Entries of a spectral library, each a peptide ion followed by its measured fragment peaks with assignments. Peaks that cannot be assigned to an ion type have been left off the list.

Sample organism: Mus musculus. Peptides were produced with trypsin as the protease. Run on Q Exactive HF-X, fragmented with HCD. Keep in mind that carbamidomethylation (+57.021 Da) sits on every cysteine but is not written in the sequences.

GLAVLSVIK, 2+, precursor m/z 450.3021
129.103 : 26 y1-H2O
130.087 : 9 y1-NH3
143.118 : 100 a2
147.113 : 25 y1
171.113 : 38 b2
242.150 : 15 b3
260.198 : 10 y2
446.301 : 9 y4
559.384 : 24 y5
658.452 : 14 y6
729.485 : 40 y7
Confidence in the match: 99%